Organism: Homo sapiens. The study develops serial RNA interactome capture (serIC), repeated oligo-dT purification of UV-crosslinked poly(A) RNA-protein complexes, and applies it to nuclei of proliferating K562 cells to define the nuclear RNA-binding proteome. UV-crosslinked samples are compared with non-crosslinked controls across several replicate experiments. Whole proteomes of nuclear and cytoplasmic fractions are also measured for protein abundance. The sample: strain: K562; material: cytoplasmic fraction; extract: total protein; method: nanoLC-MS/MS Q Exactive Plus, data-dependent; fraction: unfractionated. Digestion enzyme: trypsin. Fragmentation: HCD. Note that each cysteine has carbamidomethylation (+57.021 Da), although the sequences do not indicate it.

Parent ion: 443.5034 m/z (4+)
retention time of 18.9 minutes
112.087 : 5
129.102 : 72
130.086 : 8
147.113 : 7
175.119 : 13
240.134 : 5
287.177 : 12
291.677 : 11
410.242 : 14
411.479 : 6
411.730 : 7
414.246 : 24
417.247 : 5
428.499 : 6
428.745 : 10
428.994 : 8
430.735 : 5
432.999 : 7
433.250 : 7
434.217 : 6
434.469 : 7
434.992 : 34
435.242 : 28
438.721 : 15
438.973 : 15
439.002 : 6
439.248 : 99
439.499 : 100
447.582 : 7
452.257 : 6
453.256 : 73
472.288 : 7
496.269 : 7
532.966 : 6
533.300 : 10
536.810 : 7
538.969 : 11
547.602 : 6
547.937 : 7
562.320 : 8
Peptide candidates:
#1 KREEREIKERIER (confidence 99%)
Modifications: none
Theoretical neutral mass: 1769.9860 Da
Mass error: -0.9 ppm
Matched intensity: 58%
Bonds covered: 9 of 12
From protein: Hsc70-interacting protein (ST13, P50502)
Neutral mass: 1769.984 Da
Fragment assignments: 175.119: y1; 417.247: y3; 287.177: y4 2+; 472.288: y7 2+; 536.810: y8 2+; 410.242: y9 3+; 453.256: y10 3+; 496.269: y11 3+; 411.479: y12 4+; 414.246: b3; 452.257: b10 3+; 532.966: b12 3+; 439.002: p-H2O 4+; 439.248: p-NH3 4+; 112.087: imm(R-NH3); 411.730: y12 4+ 13C; 439.499: p-NH3 4+ 13C; 533.300: b12 3+ 13C